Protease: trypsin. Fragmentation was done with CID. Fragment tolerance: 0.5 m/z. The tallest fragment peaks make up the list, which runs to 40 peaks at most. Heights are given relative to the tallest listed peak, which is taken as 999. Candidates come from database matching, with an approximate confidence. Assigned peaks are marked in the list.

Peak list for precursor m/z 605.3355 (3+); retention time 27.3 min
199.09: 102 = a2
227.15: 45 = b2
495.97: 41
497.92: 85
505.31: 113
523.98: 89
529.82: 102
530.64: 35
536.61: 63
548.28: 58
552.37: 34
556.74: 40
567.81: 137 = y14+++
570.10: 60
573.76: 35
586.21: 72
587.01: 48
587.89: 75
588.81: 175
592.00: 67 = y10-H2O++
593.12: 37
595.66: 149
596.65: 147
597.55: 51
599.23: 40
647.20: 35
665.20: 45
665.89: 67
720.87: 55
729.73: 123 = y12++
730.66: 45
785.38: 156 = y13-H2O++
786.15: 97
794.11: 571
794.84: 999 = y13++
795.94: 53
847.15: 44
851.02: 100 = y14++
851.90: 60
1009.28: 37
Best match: IIEEEKPKEETVITR
Confidence: good
Mods: none; Formula: C79H136N20O28; Monoisotopic mass: 1812.9833 Da; Mass error: +0.8 ppm; Matched intensity: 39%; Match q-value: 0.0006; Order not shown by the fragments: E4-R15